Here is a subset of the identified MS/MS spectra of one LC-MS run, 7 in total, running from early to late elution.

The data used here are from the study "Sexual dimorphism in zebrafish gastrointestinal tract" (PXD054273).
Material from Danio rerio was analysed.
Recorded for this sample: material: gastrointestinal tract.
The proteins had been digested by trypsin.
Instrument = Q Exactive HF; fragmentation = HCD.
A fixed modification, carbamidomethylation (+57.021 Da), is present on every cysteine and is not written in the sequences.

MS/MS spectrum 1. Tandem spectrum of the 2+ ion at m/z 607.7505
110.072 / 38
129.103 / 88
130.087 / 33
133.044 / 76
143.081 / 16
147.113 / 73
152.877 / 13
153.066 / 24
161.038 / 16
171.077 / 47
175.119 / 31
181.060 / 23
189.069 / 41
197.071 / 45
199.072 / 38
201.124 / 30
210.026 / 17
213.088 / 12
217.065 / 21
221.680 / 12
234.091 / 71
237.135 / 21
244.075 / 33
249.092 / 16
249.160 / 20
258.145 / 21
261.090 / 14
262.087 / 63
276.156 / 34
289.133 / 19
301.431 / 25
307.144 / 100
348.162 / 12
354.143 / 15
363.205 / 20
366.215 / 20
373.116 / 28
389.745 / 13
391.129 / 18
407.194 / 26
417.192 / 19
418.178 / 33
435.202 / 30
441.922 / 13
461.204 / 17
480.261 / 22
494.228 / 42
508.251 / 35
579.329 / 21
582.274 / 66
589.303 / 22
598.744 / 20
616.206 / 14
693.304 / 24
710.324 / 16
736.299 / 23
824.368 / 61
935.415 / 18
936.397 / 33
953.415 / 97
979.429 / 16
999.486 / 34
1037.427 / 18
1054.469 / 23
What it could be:
* CTENQFQCK: 0.99
Calculated mass: 1213.4856 Da | Share of listed intensity explained: 54% | Bonds covered: 8 of 8 | Species: Danio rerio
Ions assigned: [(129.103, "y1-H2O+"), (130.087, "y1-NH3+"), (133.044, "a1+"), (147.113, "y1+"), (234.091, "a2+"), (244.075, "b2-H2O+"), (262.087, "b2+"), (289.133, "y2-H2O+"), (307.144, "y2+"), (373.116, "b3-H2O+"), (391.129, "b3+"), (417.192, "y3-H2O+"), (418.178, "y3-NH3+"), (435.202, "y3+"), (582.274, "y4+"), (598.744, "p-H2O++"), (616.206, "b5-NH3+"), (693.304, "y5-NH3+"), (710.324, "y5+"), (824.368, "y6+"), (935.415, "y7-H2O+"), (936.397, "y7-NH3+"), (953.415, "y7+"), (1037.427, "y8-NH3+"), (1054.469, "y8+")]

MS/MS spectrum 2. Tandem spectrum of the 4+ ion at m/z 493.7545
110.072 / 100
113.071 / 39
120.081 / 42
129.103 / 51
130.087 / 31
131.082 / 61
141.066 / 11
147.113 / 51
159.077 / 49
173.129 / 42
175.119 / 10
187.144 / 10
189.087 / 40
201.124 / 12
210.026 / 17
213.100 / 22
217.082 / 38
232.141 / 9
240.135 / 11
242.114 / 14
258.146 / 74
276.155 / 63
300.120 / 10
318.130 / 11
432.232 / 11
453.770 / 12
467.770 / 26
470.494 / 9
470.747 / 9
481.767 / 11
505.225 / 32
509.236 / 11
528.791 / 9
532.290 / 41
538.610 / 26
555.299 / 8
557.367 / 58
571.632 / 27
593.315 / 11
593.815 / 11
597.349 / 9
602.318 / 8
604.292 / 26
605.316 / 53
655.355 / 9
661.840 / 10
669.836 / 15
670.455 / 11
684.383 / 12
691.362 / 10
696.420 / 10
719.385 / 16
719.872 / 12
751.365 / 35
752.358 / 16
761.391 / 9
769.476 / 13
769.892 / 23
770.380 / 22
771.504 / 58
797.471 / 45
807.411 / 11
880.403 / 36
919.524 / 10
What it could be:
* GTTVVRPMLHEFVNDEK: 0.99
Calculated mass: 1970.9884 Da | Share of listed intensity explained: 54% | Bonds covered: 10 of 16 | Species: Danio rerio
Ions assigned: [(110.072, "Imm-H"), (120.081, "Imm-F"), (129.103, "y1-H2O+"), (130.087, "y1-NH3+"), (131.082, "a2+"), (141.066, "b2-H2O+"), (147.113, "y1+"), (159.077, "b2+"), (173.129, "internal TV-CO"), (201.124, "internal TV"), (242.114, "b3-H2O+"), (258.146, "y2-H2O+"), (276.155, "y2+"), (505.225, "y4+"), (509.236, "y8++"), (538.610, "y13+++"), (571.632, "y14+++"), (602.318, "b11-H2O++"), (604.292, "y5+"), (605.316, "y15+++"), (751.365, "y6+"), (807.411, "y13++"), (880.403, "y7+")]

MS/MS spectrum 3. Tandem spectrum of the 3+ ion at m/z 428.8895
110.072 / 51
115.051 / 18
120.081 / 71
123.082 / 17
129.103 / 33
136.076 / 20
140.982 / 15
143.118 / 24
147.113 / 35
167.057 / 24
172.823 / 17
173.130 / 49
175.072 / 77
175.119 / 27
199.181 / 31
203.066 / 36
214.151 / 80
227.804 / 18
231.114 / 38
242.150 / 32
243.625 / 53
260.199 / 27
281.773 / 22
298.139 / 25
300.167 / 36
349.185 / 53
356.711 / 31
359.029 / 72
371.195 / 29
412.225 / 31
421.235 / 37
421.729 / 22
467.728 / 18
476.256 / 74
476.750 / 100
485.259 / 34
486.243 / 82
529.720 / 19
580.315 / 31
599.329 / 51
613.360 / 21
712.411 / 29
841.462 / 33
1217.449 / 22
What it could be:
* DSLQELLHSSR: 0.99
Calculated mass: 1283.6470 Da | Share of listed intensity explained: 55% | Bonds covered: 8 of 10 | Species: Danio rerio
Ions assigned: [(110.072, "Imm-H"), (175.072, "a2+"), (175.119, "y1+"), (203.066, "b2+"), (242.150, "internal LQ"), (243.625, "y4++"), (298.139, "b3-H2O+"), (300.167, "y5++"), (349.185, "y3+"), (356.711, "y6++"), (371.195, "internal LQE"), (412.225, "y7-H2O++"), (421.235, "y7++"), (476.256, "y8-H2O++"), (476.750, "y8-NH3++"), (485.259, "y8++"), (486.243, "y4+"), (599.329, "y5+"), (712.411, "y6+"), (841.462, "y7+")]

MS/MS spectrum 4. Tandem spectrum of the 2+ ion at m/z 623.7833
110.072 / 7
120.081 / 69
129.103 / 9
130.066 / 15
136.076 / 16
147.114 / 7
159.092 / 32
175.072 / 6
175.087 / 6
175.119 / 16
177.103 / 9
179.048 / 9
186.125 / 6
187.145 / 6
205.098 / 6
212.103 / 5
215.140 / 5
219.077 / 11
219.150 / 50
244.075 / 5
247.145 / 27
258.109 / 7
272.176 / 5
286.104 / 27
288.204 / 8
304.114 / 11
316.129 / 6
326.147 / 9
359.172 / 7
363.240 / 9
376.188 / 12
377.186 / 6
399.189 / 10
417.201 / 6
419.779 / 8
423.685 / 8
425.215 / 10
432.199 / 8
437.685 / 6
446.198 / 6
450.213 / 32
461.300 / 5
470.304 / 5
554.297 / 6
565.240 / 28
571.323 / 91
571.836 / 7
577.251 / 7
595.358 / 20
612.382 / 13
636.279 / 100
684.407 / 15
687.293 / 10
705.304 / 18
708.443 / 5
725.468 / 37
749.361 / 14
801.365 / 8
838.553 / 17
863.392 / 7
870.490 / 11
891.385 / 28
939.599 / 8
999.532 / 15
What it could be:
* SMQVAFFECK: 0.90
Calculated mass: 1245.5522 Da | Share of listed intensity explained: 14% | Bonds covered: 3 of 9 | Species: Danio rerio
Ions assigned: [(120.081, "Imm-F"), (129.103, "y1-H2O+"), (147.114, "y1+"), (219.077, "b2+"), (446.198, "b4+"), (565.240, "y4-H2O+"), (801.365, "y6+")]

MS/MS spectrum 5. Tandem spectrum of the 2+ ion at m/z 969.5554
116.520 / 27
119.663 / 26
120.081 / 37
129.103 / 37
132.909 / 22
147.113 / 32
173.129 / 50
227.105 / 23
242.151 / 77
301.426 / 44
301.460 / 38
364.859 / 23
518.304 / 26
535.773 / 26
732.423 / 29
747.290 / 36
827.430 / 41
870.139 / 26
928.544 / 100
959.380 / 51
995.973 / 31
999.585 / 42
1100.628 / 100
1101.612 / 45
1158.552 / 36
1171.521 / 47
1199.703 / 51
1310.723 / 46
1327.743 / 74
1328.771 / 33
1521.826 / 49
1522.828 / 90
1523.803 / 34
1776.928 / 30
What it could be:
* IQVNGVQVTAPVTLSNGIK: 0.90
Calculated mass: 1937.0946 Da | Share of listed intensity explained: 40% | Bonds covered: 8 of 18 | Species: Danio rerio
Ions assigned: [(129.103, "y1-H2O+"), (147.113, "y1+"), (242.151, "b2+"), (732.423, "y7+"), (928.544, "y9+"), (999.585, "y10+"), (1100.628, "y11+"), (1199.703, "y12+"), (1310.723, "y13-NH3+"), (1327.743, "y13+")]

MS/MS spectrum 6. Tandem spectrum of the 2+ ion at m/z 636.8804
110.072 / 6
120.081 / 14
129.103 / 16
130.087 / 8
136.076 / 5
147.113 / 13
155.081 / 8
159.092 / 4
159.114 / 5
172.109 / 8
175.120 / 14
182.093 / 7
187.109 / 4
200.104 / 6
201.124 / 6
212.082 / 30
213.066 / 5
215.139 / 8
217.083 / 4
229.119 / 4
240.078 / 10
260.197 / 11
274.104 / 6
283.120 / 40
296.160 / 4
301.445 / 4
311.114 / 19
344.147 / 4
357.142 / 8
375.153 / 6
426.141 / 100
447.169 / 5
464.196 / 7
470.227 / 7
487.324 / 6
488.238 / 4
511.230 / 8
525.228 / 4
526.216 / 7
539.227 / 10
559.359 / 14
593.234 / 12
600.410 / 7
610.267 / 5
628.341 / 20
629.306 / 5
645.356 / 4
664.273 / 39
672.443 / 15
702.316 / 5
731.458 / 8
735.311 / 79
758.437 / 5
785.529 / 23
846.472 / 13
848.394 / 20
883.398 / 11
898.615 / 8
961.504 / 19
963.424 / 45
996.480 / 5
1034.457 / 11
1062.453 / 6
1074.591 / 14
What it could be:
* TGDTIIIGLLTR: 0.90
Calculated mass: 1271.7449 Da | Share of listed intensity explained: 13% | Bonds covered: 6 of 11 | Species: Danio rerio
Ions assigned: [(175.120, "y1+"), (274.104, "b3+"), (357.142, "b4-H2O+"), (375.153, "b4+"), (470.227, "b5-H2O+"), (488.238, "b5+"), (559.359, "y5+"), (672.443, "y6+"), (785.529, "y7+"), (898.615, "y8+")]

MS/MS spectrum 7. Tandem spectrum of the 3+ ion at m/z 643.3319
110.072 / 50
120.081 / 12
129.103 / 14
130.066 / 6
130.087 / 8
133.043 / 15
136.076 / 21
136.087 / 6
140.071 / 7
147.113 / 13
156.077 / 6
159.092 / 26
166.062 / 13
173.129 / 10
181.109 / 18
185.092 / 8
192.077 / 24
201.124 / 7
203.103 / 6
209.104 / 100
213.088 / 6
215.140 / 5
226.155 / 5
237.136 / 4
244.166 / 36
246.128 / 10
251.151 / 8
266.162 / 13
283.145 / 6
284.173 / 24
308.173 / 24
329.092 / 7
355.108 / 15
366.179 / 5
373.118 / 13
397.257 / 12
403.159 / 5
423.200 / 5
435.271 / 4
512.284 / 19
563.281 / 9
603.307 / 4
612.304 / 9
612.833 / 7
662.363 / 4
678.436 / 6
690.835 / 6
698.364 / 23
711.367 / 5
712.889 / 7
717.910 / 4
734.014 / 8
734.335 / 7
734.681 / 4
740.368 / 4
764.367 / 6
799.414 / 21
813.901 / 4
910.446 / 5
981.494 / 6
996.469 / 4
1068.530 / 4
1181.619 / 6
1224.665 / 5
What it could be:
* ETCITVSCWIAHLIPK: 0.90
Calculated mass: 1926.9696 Da | Share of listed intensity explained: 30% | Bonds covered: 6 of 15 | Species: Danio rerio
Ions assigned: [(110.072, "Imm-H"), (129.103, "y1-H2O+"), (130.087, "y1-NH3+"), (133.043, "Imm-C(cam)"), (147.113, "y1+"), (159.092, "Imm-W"), (203.103, "a2+"), (213.088, "b2-H2O+"), (226.155, "y2-H2O+"), (244.166, "y2+"), (373.118, "b3-H2O+"), (435.271, "internal IAHL"), (612.833, "y10++"), (662.363, "y11++"), (678.436, "y6+"), (712.889, "y12++"), (1224.665, "y10+")]